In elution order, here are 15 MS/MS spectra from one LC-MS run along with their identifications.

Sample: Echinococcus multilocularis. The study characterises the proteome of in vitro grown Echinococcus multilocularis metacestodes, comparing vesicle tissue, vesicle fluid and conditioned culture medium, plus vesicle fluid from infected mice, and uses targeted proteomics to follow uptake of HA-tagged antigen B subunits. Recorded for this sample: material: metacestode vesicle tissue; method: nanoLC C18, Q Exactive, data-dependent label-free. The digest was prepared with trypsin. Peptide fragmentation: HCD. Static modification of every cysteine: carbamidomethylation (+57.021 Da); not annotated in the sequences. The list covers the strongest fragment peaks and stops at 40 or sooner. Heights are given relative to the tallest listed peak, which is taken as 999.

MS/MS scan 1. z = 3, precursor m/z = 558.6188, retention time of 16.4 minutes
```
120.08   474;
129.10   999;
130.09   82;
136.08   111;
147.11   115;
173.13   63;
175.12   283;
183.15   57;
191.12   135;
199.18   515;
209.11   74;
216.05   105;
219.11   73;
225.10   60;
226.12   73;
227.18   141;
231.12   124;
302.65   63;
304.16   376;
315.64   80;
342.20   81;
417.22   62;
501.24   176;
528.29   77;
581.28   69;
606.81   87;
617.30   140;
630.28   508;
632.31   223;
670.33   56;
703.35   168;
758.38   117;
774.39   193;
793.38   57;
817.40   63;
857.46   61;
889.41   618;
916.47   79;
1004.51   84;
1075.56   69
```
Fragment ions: 175.12 (y1); 304.16 (y2); 630.28 (y5); 315.64 (y5^2); 758.38 (y6); 857.46 (y7); 1004.51 (y8); 1075.56 (y9); 606.81 (y10^2); 219.11 (b2); 670.33 (b6); 817.40 (b7); 916.47 (b8); 581.28 (b5-H2O); 191.12 (a2); 120.08 (imm(F))
Sequence: FADKHAFVKPNDER (prob. 99%)
Modifications: none; Protein: tRNA(His) guanylyltransferase (EmuJ_000978300, A0A068YFH9); Neutral mass: 1672.835 Da
Probable co-eluting peptide: LIDAASQGNAR (2+), giving 227.18 (b2); 342.20 (b3); 417.22 (y4); 632.31 (y6); 703.35 (y7); 774.39 (y8); 889.41 (y9)

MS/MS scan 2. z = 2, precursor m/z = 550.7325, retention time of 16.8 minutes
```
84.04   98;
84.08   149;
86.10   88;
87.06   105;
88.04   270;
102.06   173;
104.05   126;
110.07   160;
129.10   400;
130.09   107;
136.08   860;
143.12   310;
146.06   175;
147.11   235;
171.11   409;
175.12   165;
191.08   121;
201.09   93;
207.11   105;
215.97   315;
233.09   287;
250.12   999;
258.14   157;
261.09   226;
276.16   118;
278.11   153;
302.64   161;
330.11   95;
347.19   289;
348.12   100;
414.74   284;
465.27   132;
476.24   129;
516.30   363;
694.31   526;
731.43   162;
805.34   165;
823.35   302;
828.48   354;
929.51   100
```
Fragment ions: 147.11 (y1); 276.16 (y2); 347.19 (y3); 476.24 (y4); 694.31 (y6); 823.35 (y7); 278.11 (b2); 129.10 (y1-H2O); 130.09 (y1-NH3); 258.14 (y2-H2O); 805.34 (y7-H2O); 261.09 (b2-NH3); 87.06 (a1); 250.12 (a2); 201.09 (EA internal); 330.11 (ESM-H2O internal); 348.12 (ESM internal); 84.04 (imm(E-H2O)); 84.08 (imm(K-NH3)); 102.06 (imm(E)); 104.05 (imm(M)); 136.08 (imm(Y))
Sequence: NYESMEAEK (prob. 99%)
Modifications: none; Protein: Erlin 1 (EmuJ_000930000, A0A068Y9Z1); Neutral mass: 1099.450 Da

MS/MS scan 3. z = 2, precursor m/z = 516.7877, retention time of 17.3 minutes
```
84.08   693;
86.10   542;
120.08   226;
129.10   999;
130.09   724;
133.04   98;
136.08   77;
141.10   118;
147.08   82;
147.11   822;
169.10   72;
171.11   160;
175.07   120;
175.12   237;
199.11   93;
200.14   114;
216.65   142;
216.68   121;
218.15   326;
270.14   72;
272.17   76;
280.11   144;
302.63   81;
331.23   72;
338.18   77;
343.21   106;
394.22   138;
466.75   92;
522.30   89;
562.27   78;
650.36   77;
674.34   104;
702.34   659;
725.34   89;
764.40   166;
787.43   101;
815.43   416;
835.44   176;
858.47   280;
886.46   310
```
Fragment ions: 147.11 (y1); 218.15 (y2); 331.23 (y3); 175.07 (b2); 702.34 (b6); 815.43 (b7); 886.46 (b8); 129.10 (y1-H2O); 130.09 (y1-NH3); 200.14 (y2-H2O); 270.14 (b3-H2O); 147.08 (a2); 674.34 (a6); 787.43 (a7); 858.47 (a8); 84.08 (imm(K-NH3)); 86.10 (imm(L/I))
Sequence: SSLREELAK (prob. 99%)
Modifications: none; Protein: Aspartate aminotransferase, mitochondrial (EmuJ_001134100, A0A068YN78); Neutral mass: 1031.561 Da
Probable co-eluting peptide: TPANQAIYR (2+), giving 175.12 (y1); 199.11 (b2); 338.18 (y2); 522.30 (y4); 650.36 (y5); 764.40 (y6); 835.44 (y7)

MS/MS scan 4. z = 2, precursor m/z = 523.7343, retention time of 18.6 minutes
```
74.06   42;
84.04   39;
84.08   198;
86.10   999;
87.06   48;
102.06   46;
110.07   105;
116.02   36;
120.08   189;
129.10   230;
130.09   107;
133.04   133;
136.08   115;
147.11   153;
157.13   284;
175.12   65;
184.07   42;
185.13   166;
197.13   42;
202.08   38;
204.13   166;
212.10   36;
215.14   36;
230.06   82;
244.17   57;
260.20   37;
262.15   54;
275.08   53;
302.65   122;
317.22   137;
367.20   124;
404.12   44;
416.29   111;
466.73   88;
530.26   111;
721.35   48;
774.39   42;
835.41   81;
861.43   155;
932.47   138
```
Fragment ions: 147.11 (y1); 204.13 (y2); 367.20 (y3); 530.26 (y4); 275.08 (b2); 404.12 (b3); 129.10 (y1-H2O); 130.09 (y1-NH3); 133.04 (a1); 84.04 (imm(E-H2O)); 84.08 (imm(K-NH3)); 86.10 (imm(L/I)); 87.06 (imm(N)); 102.06 (imm(E)); 136.08 (imm(Y))
Sequence: CNEIYYGK (prob. 99%)
Modifications: only the fixed ones; Protein: ATP synthase subunit b (EmuJ_001151500, A0A068YNW8); Neutral mass: 1045.454 Da
Probable co-eluting peptide: IASNEDVGLK (2+), giving 185.13 (b2); 260.20 (y2); 317.22 (y3); 416.29 (y4); 861.43 (y8); 932.47 (y9)

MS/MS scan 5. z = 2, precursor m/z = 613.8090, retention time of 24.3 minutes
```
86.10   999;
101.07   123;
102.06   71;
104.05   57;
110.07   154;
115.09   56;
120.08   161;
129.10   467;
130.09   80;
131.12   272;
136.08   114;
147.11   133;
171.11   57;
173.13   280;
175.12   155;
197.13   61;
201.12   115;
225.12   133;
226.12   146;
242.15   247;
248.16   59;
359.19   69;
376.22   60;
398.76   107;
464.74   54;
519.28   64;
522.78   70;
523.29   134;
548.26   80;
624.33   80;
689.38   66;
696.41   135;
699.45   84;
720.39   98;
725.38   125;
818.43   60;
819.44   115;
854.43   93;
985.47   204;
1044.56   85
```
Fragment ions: 147.11 (y1); 248.16 (y2); 376.22 (y3); 523.29 (y4); 624.33 (y5); 725.38 (y6); 854.43 (y7); 985.47 (y8); 242.15 (b2); 129.10 (y1-H2O); 130.09 (y1-NH3); 359.19 (y3-NH3); 548.26 (y9-H2O^2); 225.12 (b2-NH3); 86.10 (imm(L/I)); 101.07 (imm(Q)); 102.06 (imm(E)); 104.05 (imm(M)); 120.08 (imm(F))
Sequence: IQMETTFQTK (prob. 99%)
Modifications: none; Protein: Lamin (EmuJ_000973400, A0A068YFE8); Neutral mass: 1225.603 Da

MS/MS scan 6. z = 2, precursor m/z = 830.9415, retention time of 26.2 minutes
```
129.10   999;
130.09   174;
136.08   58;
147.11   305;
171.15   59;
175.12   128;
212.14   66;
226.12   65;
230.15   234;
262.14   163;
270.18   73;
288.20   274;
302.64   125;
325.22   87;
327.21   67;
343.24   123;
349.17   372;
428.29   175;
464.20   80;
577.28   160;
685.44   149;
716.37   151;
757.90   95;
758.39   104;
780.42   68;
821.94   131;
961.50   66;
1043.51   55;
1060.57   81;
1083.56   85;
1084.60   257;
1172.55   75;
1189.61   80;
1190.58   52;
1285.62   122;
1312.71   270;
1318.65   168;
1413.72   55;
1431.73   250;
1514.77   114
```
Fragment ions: 147.11 (y1); 262.14 (y2); 349.17 (y3); 464.20 (y4); 577.28 (y5); 961.50 (y8); 1060.57 (y9); 1189.61 (y10); 1318.65 (y11); 1431.73 (y12); 716.37 (y12^2); 780.42 (y13^2); 230.15 (b2); 343.24 (b3); 1084.60 (b9); 1312.71 (b11); 1514.77 (b13); 757.90 (b13^2); 129.10 (y1-H2O); 130.09 (y1-NH3); 1413.72 (y12-H2O); 212.14 (b2-H2O); 325.22 (b3-H2O); 821.94 (precursor-H2O^2)
Sequence: TKLEEVRLDLDSDK (prob. 99%)
Modifications: none; Neutral mass: 1659.868 Da

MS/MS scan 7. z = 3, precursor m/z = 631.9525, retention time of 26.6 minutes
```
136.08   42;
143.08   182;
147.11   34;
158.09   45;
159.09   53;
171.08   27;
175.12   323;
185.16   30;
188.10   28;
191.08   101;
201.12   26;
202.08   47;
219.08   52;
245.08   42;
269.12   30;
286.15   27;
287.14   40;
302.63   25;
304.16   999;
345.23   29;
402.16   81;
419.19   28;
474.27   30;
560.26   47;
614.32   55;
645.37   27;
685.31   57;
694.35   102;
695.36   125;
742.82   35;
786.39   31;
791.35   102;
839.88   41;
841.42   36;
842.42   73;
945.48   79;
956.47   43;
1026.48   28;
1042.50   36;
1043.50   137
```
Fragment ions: 175.12 (y1); 685.31 (y11^2); 742.82 (y12^2); 791.35 (y13^2); 839.88 (y14^2); 560.26 (y14^3); 158.09 (y1-NH3); 188.10 (a2)
Sequence: NTPPDFESNSDDLMRR (prob. 90%)
Modifications: none; Protein: Expressed conserved protein (EmuJ_000234400, A0A087W1Y3); Neutral mass: 1892.836 Da
Probable co-eluting peptide: SMSNFGYEVAR (2+), giving 219.08 (b2); 345.23 (y3); 474.27 (y4); 694.35 (y6); 841.42 (y7); 1042.50 (y9)

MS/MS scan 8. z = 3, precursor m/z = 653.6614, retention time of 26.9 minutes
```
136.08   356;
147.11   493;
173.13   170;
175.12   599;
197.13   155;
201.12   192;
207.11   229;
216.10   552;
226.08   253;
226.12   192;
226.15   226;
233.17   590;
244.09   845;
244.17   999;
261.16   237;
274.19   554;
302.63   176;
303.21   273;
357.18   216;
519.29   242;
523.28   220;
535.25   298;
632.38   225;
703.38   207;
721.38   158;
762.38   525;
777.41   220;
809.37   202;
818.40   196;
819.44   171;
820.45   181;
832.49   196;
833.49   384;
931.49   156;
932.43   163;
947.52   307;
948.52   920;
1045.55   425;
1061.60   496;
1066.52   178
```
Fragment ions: 147.11 (y1); 244.17 (y2); 777.41 (y7); 932.43 (b8); 535.25 (b9^2); 226.15 (y2-H2O)
Sequence: KLTEESDEHLFSAEVPK (prob. 90%)
Modifications: none; Protein: Endoplasmin (EmuJ_001043900, A0A068YD70); Neutral mass: 1957.962 Da

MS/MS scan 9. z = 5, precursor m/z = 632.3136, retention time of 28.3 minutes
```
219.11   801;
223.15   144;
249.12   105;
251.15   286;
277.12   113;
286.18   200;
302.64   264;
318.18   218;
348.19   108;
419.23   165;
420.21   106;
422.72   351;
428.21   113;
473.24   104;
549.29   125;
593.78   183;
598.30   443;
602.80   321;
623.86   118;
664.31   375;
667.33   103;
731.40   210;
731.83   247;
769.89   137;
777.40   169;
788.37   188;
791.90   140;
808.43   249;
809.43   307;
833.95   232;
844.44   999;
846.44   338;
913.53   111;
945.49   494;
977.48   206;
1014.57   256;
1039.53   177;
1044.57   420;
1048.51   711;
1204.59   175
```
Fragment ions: 549.29 (y5); 664.31 (y6); 777.40 (y7); 1204.59 (y11); 602.80 (y11^2); 791.90 (y14^2); 593.78 (b10^2); 731.83 (b12^2); 788.37 (b13^2); 977.48 (b16^2); 428.21 (KPSD internal)
Sequence: KDERPGECITFELYSKPSDKIDATTEK (prob. 90%)
Modifications: only the fixed ones; Protein: Dynactin subunit (EmuJ_000871600, A0A068YCT6); Neutral mass: 3156.532 Da

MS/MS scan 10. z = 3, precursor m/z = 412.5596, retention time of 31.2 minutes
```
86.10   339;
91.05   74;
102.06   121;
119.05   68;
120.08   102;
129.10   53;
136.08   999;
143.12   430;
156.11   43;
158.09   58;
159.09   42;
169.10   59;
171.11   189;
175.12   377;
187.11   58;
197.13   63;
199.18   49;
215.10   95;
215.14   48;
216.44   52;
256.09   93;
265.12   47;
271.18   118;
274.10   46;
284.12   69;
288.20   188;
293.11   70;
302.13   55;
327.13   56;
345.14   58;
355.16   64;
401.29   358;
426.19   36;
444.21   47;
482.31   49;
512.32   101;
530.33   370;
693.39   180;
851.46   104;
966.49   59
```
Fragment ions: 175.12 (y1); 288.20 (y2); 401.29 (y3); 530.33 (y4); 693.39 (y5); 851.46 (y7); 966.49 (y8); 171.11 (b2); 158.09 (y1-NH3); 271.18 (y2-NH3); 512.32 (y4-H2O); 143.12 (a2); 187.11 (VD-CO internal); 215.10 (VD internal); 256.09 (DSA-H2O internal); 265.12 (YE-CO internal); 274.10 (DSA internal); 284.12 (VDS-H2O internal); 293.11 (YE internal); 302.13 (VDS internal); 86.10 (imm(L/I)); 102.06 (imm(E)); 136.08 (imm(Y))
Sequence: AVVDSAYEIIR (prob. 99%)
Modifications: none; Protein: L-lactate dehydrogenase (U6HPC6); Neutral mass: 1234.657 Da

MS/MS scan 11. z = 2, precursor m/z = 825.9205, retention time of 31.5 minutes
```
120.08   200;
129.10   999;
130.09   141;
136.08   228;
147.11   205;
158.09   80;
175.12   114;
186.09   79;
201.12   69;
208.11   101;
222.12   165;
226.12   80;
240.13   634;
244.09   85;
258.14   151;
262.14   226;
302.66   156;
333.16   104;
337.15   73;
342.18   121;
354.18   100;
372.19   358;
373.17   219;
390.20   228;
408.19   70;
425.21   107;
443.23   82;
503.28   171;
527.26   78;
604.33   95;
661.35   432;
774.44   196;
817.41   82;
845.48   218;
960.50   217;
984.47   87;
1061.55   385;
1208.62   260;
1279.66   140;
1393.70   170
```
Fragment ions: 147.11 (y1); 262.14 (y2); 390.20 (y3); 503.28 (y4); 604.33 (y5); 661.35 (y6); 774.44 (y7); 845.48 (y8); 960.50 (y9); 1061.55 (y10); 1208.62 (y11); 1279.66 (y12); 1393.70 (y13); 258.14 (b2); 372.19 (b3); 443.23 (b4); 129.10 (y1-H2O); 130.09 (y1-NH3); 373.17 (y3-NH3); 240.13 (b2-H2O); 354.18 (b3-H2O); 425.21 (b4-H2O); 817.41 (precursor-NH3^2); 158.09 (NA-CO internal); 186.09 (NA internal); 244.09 (QD internal); 333.16 (NAF internal); 120.08 (imm(F))
Sequence: EKNAFTDALGTIQDK (prob. 99%)
Modifications: none; Protein: Receptor expression-enhancing protein (EmuJ_001073400, A0A068YER4); Neutral mass: 1649.826 Da

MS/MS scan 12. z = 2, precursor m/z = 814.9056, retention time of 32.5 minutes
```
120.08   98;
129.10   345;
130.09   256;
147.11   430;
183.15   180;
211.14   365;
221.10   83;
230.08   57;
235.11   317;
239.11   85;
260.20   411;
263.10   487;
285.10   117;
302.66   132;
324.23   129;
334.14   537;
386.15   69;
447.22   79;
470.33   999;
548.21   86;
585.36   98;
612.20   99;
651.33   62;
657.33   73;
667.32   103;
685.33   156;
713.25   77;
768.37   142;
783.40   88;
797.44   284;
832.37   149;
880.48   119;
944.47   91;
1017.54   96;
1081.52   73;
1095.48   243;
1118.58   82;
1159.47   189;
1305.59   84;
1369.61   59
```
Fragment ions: 147.11 (y1); 260.20 (y2); 470.33 (y4); 585.36 (y5); 797.44 (y7); 944.47 (y8); 1081.52 (y9); 263.10 (b2); 334.14 (b3); 447.22 (b4); 685.33 (b6); 832.37 (b7); 1159.47 (b10); 1369.61 (b12); 129.10 (y1-H2O); 130.09 (y1-NH3); 880.48 (y8-CH4SO); 1017.54 (y9-CH4SO); 1118.58 (y10-CH4SO); 667.32 (b6-H2O); 768.37 (b7-CH4SO); 1095.48 (b10-CH4SO); 235.11 (a2); 657.33 (a6); 183.15 (PL-CO internal); 211.14 (PL internal); 221.10 (TH-H2O internal); 239.11 (TH internal); 285.10 (HM(ox) internal); 324.23 (PLI internal); 386.15 (THM(ox) internal); 651.33 (PDDPLI internal); 120.08 (imm(F))
Sequence: DFALTHM(ox)PDDPLIK (prob. 99%)
Modifications: oxidation on M7; Protein: Citrate synthase (EmuJ_001028500, A0A068YK77); Neutral mass: 1627.797 Da

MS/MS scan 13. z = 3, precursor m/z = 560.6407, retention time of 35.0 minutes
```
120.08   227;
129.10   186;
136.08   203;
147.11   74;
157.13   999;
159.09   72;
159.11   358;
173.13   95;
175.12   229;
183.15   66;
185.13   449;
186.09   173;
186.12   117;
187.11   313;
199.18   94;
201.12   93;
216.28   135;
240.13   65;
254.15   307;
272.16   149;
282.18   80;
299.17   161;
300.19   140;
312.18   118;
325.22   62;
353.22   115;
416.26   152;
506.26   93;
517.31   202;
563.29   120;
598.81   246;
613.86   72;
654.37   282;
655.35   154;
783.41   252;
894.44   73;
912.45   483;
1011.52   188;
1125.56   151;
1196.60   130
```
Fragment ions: 175.12 (y1); 416.26 (y4); 517.31 (y5); 654.37 (y6); 783.41 (y7); 912.45 (y8); 1011.52 (y9); 506.26 (y9^2); 1125.56 (y10); 563.29 (y10^2); 1196.60 (y11); 598.81 (y11^2); 655.35 (y12^2); 185.13 (b2); 272.16 (b3); 894.44 (y8-H2O); 254.15 (b3-H2O); 353.22 (b4-H2O); 157.13 (a2); 159.11 (SV-CO internal); 173.13 (LS-CO internal); 186.09 (AN internal); 187.11 (SV internal); 201.12 (LS internal); 282.18 (LSV-H2O internal); 299.17 (LAN internal); 300.19 (LSV internal)
Sequence: ALSVLANVEEHTGLAR (prob. 99%)
Modifications: none; Protein: Sorting nexin 2 (EmuJ_000828200, A0A068Y7D1); Neutral mass: 1678.900 Da

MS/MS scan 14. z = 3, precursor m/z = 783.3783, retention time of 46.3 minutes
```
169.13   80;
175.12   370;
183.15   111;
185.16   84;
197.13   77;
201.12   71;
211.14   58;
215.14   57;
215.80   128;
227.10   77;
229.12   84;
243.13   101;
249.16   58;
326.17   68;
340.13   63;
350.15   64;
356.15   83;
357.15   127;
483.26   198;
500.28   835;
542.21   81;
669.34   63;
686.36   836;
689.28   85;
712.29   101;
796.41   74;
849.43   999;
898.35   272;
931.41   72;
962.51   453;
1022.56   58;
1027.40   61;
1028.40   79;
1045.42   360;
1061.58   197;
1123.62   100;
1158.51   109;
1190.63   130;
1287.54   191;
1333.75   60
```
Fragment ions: 175.12 (y1); 500.28 (y4); 686.36 (y5); 849.43 (y6); 962.51 (y7); 1061.58 (y8); 1190.63 (y9); 357.15 (b5); 712.29 (b8); 898.35 (b10); 1045.42 (b11); 1158.51 (b12); 1287.54 (b13); 483.26 (y4-NH3); 669.34 (y5-NH3); 340.13 (b5-NH3); 1027.40 (b11-H2O); 1028.40 (b11-NH3); 169.13 (PV-CO internal); 197.13 (PV internal); 201.12 (EV-CO internal); 215.14 (IE-CO internal); 227.10 (PE internal); 229.12 (EV internal); 243.13 (IE internal); 326.17 (PVE internal); 350.15 (YW internal); 356.15 (PEE internal); 542.21 (PEEGE internal); 689.28 (PEEGEF internal)
Sequence: AGGGNPEEGEFIEVIYWPVER (prob. 99%)
Modifications: none; Protein: Uridine diphosphate glucose pyrophosphatase NUDT14 (EmuJ_000412700, A0A068Y1H8); Neutral mass: 2347.113 Da

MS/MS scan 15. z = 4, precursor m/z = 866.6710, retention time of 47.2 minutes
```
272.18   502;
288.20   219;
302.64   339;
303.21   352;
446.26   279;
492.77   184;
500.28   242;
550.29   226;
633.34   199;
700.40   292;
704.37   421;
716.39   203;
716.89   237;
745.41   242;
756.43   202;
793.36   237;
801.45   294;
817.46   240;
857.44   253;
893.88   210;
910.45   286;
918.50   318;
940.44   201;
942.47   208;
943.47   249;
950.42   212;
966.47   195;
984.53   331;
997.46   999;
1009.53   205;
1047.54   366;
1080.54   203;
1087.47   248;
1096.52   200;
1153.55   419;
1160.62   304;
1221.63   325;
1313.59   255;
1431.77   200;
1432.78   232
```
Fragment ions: 303.21 (y2); 633.34 (y5); 704.37 (y6); 817.46 (y7); 918.50 (y8); 1047.54 (y9); 1160.62 (y10); 966.47 (b8); 893.88 (b16-H2O^2); 950.42 (b17-H2O^2); 1087.47 (b19-NH3^2)
Sequence: LEDSHRVEWSGCSSSSIWSILETLASQDKR (prob. 90%)
Modifications: only the fixed ones; Protein: Alveolar soft part sarcoma chromosome (EmuJ_001106000, A0A068YEU1); Neutral mass: 3462.655 Da